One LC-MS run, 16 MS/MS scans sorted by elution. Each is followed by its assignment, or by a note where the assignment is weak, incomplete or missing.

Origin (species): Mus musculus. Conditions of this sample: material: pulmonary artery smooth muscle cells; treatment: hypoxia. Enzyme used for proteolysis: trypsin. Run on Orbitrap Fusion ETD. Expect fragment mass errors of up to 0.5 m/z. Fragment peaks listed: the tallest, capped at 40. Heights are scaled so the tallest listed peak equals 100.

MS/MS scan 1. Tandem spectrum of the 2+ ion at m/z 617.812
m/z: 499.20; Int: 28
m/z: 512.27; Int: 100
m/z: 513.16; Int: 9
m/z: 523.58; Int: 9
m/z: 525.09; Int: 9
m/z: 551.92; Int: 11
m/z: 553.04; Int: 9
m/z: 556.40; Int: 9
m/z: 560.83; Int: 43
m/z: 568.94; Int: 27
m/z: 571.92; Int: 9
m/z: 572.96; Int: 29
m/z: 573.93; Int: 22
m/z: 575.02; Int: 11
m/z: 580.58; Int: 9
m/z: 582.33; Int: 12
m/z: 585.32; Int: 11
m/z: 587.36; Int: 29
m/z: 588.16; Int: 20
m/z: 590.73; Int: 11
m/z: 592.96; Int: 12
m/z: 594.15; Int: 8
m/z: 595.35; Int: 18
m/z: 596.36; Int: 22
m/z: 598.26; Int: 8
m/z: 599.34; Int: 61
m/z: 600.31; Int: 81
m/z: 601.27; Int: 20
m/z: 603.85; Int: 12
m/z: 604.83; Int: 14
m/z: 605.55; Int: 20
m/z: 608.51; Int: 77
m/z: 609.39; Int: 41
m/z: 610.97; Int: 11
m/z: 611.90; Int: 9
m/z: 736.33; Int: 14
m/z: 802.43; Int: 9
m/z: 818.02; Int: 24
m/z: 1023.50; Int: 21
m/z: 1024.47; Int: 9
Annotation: {"y4": 499.20, "y9": 1023.50, "y9^2": 512.27, "y10^2 +P": 560.83, "b7": 736.33, "parent-18^2": 608.51, "y9 13C": 1024.47}
Peptide: NPPPNTDPNLR 0.45
Observed mass: 1233.609 Da

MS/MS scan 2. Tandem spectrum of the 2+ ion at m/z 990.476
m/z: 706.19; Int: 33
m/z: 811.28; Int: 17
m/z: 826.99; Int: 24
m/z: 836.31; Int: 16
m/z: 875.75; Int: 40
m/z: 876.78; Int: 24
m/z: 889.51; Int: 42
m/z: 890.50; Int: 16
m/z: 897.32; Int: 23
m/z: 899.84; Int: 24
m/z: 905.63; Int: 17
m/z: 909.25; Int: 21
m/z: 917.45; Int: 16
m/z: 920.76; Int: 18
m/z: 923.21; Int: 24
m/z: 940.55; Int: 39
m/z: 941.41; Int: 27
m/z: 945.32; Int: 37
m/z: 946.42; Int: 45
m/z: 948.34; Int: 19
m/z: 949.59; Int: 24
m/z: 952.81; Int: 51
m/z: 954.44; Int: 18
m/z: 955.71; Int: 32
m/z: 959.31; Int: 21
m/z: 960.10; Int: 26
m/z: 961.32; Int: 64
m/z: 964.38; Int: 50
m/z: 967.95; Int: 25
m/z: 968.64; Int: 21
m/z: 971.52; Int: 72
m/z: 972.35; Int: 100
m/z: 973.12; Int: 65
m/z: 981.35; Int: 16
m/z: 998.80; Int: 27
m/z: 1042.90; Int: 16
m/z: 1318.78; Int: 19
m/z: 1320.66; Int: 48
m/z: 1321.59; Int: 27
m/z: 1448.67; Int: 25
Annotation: {"y8": 706.19, "y10 +EE": 964.38, "y13 +EQV": 1320.66, "y14 +K": 1448.67, "y17^2 +EAT": 875.75, "b8": 917.45, "parent-18^2": 981.35, "y13 13C": 1321.59}
Peptide: TEEATKEQVEESGAGSSLK 0.80
Observed mass: 1978.937 Da

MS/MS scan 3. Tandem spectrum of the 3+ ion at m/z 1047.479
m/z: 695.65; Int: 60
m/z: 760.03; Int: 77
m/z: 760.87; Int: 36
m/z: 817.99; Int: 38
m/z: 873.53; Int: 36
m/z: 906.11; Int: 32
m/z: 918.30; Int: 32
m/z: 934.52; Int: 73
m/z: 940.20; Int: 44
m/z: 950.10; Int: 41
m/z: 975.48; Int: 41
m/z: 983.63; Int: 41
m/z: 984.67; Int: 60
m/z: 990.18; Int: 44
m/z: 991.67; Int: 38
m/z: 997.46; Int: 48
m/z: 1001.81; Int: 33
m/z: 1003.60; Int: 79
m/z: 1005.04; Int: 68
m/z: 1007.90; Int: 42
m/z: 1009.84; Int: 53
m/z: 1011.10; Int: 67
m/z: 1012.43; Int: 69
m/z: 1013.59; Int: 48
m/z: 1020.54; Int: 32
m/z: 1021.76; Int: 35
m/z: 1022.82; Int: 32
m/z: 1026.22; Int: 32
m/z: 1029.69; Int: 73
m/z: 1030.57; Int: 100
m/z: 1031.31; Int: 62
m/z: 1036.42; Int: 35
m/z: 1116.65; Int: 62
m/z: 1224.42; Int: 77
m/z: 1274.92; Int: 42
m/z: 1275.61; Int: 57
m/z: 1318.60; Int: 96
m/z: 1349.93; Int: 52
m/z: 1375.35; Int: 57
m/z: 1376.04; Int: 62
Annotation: {"y16^2": 1007.90, "y20^2": 1224.42, "y21^2 +T": 1274.92, "y22^2 +S": 1318.60, "y23^2 +N": 1375.35, "b17^2": 1011.10}
Peptide: EYVNSTSEESHDEDEIRPVQQQDLHR 0.85
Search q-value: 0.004
Observed mass: 3139.415 Da

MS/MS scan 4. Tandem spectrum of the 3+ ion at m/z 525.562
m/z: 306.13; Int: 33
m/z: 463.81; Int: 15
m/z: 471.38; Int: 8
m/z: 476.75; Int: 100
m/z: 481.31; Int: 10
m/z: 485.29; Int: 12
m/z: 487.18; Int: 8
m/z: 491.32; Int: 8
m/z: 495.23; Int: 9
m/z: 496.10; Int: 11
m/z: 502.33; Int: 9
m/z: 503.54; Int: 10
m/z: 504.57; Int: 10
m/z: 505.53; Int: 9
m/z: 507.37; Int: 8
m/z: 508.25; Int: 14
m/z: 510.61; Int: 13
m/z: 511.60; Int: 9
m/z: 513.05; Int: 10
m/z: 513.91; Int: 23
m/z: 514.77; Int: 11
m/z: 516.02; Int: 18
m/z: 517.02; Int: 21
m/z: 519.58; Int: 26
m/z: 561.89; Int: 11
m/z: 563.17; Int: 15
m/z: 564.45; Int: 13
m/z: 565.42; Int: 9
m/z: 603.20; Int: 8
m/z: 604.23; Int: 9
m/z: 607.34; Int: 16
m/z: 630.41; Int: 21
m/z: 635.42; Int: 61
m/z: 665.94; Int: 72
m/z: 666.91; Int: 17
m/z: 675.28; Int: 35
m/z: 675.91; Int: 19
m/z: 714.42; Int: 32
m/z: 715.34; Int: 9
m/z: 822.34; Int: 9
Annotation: {"y2 +MR": 306.13, "y7^2": 463.81, "y10^2 +MSD": 630.41, "y11^2 +A": 665.94, "y12^2 +P": 714.42, "y12^3": 476.75, "b11^2": 635.42, "y5-17": 675.28}
Peptide: FPAMSDAYDRDMR 0.95
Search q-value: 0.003
Observed mass: 1573.664 Da

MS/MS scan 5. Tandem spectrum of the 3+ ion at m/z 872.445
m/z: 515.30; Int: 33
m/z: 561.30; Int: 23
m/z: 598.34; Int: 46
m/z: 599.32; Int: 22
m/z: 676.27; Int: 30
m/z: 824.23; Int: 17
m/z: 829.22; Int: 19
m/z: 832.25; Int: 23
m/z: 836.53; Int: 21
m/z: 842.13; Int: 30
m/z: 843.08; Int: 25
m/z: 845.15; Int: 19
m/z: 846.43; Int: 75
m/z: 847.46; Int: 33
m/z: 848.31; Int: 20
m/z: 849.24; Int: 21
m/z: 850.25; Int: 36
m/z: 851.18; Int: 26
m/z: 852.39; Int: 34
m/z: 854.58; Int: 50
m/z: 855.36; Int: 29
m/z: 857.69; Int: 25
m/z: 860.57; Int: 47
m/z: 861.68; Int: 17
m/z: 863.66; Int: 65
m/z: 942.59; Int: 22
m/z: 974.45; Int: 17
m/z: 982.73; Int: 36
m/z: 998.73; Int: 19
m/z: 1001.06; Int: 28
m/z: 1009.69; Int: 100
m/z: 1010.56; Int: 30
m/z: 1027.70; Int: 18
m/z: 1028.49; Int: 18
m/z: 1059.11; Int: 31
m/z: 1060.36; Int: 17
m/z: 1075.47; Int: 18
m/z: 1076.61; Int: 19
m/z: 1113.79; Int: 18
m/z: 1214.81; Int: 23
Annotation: nothing assigned
Peptide: not identified
Observed mass: 2614.313 Da

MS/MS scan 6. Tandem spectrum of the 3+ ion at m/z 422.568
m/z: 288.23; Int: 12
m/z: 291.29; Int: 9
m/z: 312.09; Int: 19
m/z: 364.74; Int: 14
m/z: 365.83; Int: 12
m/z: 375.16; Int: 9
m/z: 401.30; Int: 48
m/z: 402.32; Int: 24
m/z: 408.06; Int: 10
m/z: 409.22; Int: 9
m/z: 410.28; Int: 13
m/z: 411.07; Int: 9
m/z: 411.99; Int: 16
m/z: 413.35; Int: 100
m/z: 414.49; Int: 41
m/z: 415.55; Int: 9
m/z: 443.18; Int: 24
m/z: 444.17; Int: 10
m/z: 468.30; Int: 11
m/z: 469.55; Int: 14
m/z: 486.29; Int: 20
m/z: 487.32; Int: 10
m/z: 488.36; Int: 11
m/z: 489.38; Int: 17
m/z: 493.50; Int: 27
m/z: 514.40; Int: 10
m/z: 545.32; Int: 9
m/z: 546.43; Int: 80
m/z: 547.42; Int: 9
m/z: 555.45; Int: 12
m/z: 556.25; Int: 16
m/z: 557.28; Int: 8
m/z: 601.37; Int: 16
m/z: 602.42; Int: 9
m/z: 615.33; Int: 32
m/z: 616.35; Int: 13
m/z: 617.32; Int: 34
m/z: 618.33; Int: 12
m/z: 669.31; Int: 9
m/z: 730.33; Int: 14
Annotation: nothing assigned
Peptide: no reliable match
Observed mass: 1264.682 Da

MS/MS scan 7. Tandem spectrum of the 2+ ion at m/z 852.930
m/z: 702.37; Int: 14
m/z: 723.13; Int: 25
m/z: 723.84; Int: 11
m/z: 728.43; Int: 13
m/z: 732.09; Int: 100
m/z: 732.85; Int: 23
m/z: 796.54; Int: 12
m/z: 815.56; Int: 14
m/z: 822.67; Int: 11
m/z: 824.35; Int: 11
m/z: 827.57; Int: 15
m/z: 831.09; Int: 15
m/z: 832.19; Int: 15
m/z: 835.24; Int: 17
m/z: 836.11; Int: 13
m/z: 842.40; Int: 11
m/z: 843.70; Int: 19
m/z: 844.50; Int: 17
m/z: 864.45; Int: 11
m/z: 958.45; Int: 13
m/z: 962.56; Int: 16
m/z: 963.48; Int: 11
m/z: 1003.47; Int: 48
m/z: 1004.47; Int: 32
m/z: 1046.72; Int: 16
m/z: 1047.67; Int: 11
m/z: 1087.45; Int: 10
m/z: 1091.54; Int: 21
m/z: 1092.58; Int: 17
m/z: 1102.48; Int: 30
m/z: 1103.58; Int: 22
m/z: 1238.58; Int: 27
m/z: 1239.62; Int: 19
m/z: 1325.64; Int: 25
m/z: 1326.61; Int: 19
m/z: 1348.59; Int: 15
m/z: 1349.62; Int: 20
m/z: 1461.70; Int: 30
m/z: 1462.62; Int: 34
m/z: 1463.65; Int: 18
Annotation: nothing assigned
Peptide: unassigned
Observed mass: 1703.845 Da

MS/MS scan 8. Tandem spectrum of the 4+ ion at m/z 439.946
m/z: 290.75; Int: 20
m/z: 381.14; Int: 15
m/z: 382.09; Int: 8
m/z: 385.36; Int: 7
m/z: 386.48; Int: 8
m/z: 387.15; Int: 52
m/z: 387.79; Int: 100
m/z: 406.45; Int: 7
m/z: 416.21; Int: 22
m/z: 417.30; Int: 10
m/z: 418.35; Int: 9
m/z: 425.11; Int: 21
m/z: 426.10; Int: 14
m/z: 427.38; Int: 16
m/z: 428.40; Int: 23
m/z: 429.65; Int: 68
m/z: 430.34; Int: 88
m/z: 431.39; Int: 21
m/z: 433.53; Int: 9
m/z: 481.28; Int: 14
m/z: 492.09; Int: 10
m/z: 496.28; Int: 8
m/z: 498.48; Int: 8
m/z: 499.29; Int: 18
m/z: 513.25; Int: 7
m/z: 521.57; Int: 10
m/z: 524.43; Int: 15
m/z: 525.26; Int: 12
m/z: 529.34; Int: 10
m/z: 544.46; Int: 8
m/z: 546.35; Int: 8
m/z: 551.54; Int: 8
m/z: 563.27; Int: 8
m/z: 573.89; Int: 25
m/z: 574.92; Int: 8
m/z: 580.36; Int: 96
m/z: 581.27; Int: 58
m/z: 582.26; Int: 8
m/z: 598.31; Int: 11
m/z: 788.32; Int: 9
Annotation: nothing assigned
Peptide: unknown
Observed mass: 1755.755 Da

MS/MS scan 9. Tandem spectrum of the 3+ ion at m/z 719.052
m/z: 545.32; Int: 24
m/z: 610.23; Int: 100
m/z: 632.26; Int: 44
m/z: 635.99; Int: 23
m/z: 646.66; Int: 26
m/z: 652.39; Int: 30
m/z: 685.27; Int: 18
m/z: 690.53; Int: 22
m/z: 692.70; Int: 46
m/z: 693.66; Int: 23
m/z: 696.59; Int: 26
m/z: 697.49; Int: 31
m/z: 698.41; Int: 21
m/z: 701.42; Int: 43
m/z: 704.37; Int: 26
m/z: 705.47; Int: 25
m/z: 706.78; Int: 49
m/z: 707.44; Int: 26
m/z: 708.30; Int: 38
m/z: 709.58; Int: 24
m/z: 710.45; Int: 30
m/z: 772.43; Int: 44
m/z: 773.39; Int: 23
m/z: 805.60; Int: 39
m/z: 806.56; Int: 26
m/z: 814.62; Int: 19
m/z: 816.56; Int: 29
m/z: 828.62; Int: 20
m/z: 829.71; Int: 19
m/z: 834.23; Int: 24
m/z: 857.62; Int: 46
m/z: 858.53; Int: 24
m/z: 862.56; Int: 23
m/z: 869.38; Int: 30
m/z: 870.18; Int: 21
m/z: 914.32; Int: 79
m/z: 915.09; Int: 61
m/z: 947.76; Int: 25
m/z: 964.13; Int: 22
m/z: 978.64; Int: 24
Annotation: {"y4": 545.32, "y6 +NL": 772.43, "y11^2": 685.27, "y14^2 +SQE": 857.62, "y15^2 +L": 914.32, "b11^2": 635.99, "b12^2 +I": 692.70, "b15^2 +NLL": 862.56, "y6 13C": 773.39}
Peptide: AEQLSQENEKLINLLQER 0.75
Observed mass: 2154.134 Da

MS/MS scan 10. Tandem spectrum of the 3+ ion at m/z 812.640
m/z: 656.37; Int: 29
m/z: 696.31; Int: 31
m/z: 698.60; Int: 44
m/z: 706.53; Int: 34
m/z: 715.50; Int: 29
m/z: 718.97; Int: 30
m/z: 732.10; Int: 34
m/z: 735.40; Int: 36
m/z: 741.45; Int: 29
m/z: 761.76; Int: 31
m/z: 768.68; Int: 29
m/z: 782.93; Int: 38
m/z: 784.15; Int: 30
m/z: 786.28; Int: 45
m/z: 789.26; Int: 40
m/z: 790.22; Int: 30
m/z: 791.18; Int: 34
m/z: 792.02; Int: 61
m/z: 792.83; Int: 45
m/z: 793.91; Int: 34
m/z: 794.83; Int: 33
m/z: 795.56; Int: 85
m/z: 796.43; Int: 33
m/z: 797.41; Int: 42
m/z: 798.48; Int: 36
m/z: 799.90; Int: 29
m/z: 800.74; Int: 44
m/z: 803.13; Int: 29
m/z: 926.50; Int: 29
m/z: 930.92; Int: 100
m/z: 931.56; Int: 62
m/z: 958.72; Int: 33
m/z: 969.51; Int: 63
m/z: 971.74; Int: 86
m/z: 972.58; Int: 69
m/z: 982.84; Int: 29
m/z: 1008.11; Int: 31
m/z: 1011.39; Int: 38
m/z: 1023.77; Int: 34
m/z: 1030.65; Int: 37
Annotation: nothing assigned
Peptide: no reliable match
Observed mass: 2434.898 Da

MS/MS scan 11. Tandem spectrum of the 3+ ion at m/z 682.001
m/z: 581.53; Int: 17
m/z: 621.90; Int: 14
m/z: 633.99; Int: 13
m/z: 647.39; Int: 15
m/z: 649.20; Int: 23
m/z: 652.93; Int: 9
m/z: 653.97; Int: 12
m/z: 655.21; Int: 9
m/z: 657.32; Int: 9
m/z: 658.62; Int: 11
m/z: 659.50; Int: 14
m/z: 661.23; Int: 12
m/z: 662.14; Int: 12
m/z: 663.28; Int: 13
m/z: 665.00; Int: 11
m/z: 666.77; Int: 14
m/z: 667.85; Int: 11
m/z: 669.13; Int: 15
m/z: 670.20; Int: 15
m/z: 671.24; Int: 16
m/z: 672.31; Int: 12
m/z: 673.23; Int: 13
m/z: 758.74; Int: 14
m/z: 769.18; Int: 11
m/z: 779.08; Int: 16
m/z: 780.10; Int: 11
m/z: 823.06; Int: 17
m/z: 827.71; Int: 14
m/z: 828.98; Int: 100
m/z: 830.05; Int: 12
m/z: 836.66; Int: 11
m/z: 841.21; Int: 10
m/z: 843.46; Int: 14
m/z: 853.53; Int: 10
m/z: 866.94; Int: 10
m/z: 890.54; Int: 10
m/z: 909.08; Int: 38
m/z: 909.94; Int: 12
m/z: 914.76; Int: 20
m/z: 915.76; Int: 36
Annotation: nothing assigned
Peptide: none found
Observed mass: 2042.981 Da

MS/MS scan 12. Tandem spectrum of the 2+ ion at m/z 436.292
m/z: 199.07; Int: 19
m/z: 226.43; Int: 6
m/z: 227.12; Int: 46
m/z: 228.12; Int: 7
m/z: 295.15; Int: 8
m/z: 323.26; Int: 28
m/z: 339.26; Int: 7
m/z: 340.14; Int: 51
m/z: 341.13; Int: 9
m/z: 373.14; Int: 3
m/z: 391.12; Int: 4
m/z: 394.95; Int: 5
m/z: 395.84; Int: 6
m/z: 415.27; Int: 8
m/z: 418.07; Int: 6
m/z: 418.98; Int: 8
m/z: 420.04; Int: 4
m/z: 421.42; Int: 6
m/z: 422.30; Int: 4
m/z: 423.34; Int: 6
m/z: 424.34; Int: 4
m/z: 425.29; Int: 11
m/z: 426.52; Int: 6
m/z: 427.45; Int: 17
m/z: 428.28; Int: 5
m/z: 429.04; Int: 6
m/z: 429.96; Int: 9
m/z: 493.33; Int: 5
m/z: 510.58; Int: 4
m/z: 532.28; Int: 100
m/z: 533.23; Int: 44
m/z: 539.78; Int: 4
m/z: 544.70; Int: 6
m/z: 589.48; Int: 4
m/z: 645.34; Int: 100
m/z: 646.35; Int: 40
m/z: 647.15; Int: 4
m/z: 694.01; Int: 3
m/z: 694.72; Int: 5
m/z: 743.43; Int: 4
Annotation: nothing assigned
Peptide: unidentified
Observed mass: 870.569 Da

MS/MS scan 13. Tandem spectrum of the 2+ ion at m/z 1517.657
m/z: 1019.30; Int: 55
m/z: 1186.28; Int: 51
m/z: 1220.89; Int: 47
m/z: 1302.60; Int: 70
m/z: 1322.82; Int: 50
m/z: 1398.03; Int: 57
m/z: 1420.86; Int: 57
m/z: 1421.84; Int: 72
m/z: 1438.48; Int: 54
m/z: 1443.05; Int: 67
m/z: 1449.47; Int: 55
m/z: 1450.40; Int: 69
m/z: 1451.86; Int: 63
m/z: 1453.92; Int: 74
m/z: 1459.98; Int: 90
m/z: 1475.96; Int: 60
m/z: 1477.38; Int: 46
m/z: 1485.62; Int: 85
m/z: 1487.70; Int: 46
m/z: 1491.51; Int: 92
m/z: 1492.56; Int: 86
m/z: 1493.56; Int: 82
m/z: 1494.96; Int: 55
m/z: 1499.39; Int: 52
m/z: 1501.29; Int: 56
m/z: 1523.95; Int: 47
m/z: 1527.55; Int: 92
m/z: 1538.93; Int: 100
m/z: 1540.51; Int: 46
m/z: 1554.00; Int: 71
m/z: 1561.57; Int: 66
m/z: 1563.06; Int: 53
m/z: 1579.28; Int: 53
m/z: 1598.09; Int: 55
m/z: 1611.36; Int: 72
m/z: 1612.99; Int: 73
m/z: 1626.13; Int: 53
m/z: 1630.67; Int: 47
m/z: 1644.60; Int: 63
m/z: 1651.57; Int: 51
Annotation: nothing assigned
Peptide: unassigned
Observed mass: 3033.299 Da

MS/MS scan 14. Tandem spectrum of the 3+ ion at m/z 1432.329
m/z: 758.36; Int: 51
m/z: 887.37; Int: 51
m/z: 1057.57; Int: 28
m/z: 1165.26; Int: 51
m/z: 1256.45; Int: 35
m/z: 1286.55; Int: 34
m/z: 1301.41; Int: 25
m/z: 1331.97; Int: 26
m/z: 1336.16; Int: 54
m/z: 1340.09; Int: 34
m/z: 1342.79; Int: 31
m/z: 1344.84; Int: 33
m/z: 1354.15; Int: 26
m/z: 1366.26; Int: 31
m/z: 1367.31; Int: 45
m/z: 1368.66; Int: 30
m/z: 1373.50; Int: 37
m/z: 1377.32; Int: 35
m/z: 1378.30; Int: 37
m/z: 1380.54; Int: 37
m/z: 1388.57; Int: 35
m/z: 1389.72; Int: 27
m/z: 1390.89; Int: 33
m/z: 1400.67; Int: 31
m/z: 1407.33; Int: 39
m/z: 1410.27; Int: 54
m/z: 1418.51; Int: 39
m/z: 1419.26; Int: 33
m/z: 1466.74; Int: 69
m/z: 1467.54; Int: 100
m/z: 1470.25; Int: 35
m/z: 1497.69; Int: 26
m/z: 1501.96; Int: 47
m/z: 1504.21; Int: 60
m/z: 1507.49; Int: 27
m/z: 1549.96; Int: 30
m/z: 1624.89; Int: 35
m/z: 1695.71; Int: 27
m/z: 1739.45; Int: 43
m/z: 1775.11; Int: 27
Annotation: nothing assigned
Peptide: not identified
Observed mass: 4293.965 Da

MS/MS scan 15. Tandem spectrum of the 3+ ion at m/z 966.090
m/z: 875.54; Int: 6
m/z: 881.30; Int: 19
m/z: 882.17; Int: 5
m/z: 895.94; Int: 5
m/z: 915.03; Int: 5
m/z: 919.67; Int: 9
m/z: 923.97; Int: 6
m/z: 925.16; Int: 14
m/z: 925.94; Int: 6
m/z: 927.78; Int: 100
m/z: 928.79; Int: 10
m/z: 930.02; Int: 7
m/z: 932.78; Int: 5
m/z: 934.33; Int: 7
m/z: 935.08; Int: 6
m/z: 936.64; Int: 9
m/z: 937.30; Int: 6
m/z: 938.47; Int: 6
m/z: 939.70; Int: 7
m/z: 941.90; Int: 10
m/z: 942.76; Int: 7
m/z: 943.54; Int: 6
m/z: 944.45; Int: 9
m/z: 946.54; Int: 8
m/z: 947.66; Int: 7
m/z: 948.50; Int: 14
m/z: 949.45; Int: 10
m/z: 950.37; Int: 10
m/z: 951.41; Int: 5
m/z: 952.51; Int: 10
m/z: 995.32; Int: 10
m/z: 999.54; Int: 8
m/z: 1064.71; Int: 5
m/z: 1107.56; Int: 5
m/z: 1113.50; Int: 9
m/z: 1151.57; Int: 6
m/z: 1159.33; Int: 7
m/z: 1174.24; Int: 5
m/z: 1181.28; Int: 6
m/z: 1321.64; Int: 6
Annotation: nothing assigned
Peptide: no confident match
Observed mass: 2895.248 Da

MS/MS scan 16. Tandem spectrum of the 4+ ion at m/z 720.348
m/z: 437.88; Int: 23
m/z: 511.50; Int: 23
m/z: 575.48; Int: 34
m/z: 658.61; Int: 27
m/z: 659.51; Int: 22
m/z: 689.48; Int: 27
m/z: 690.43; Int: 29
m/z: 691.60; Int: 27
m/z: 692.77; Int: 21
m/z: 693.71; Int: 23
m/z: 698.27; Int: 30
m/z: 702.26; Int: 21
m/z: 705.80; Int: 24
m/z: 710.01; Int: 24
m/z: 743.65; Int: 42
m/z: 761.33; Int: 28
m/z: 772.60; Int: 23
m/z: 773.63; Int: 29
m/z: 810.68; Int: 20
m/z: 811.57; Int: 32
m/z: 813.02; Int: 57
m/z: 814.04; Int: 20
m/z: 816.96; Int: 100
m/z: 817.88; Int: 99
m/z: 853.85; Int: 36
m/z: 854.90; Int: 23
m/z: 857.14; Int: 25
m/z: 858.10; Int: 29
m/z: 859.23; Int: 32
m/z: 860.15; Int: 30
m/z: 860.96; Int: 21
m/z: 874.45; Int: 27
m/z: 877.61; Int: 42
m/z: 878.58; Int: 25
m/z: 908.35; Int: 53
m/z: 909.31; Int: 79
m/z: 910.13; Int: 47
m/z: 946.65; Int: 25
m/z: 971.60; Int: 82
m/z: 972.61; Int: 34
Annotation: nothing assigned
Peptide: not identified
Observed mass: 2877.363 Da